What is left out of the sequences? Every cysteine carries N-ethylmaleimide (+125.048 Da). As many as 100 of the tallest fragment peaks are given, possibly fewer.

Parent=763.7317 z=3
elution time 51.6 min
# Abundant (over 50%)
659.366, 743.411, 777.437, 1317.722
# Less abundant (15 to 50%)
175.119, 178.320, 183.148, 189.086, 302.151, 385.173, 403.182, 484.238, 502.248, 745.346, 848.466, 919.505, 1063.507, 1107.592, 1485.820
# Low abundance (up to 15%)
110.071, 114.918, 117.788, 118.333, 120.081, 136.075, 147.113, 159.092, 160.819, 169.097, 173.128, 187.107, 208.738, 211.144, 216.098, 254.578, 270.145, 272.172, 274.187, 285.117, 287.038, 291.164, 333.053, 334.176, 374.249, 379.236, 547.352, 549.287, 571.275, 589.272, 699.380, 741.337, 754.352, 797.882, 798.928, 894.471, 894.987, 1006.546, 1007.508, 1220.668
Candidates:
1. STVDVSSQPAPITSAAPHASLPR: confident, 99%
PTMs: none | Formula: C98H161N29O34 | Theoretical neutral mass: 2288.1761 Da | Precursor error: -1.2 ppm | Backbone bonds with an ion: 14 of 22 | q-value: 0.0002 | Species: Rhodotorula toruloides | Measured neutral mass: 2288.173 Da
What each peak is: 110.071 immonium H, 169.097 internal PA, 175.119 y1, 183.148 internal PI-CO, 187.107 internal VS, 189.086 b2, 211.144 internal PI, 216.098 internal SQ, 270.145 b3-H2O, 272.172 y2, 379.236 internal PAPI, 385.173 b4-H2O, 403.182 b4, 484.238 b5-H2O, 502.248 b5, 571.275 b6-H2O, 589.272 b6, 659.366 y13++, 743.411 y15++, 777.437 y7, 798.928 y16-NH3++, 848.466 y8, 894.471 y18++, 919.505 y9, 1006.546 y10, 1107.592 y11, 1220.668 y12, 1317.722 y13, 1485.820 y15

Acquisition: Species in the dataset: Yarrowia lipolytica and Rhodotorula toruloides. Conditions of this sample: strain: IFO0880; material: cells; method: label-free data-dependent acquisition, Orbitrap Fusion Lumos. Digestion was done with trypsin. MS/MS fragmentation: HCD.